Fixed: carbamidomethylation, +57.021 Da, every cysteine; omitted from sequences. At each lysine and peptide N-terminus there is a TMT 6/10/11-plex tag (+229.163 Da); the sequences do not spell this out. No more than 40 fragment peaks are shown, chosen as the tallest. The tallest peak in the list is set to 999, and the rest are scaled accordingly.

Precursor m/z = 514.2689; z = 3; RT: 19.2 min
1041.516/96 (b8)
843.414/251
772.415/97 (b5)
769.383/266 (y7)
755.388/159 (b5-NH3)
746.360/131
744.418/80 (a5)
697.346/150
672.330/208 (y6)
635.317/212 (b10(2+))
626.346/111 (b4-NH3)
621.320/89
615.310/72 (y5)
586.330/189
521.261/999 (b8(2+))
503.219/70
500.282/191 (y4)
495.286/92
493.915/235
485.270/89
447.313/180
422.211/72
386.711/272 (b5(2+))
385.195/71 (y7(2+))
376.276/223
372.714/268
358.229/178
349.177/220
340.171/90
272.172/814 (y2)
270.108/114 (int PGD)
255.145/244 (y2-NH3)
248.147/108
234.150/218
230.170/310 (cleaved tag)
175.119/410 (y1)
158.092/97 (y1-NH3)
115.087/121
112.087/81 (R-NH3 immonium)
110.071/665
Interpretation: REAGEPGDVEPR (very strong, 99%)
Theoretical neutral mass: 1539.7844 Da
Explained intensity: 57%
Bond coverage: 6 of 11
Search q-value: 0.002
Species: Mus musculus
Cleavage: one end was not made by the enzyme

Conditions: Species: Mus musculus. Enzyme used for proteolysis: trypsin. MS2 spectra: HCD, acquired on Orbitrap Exploris 240.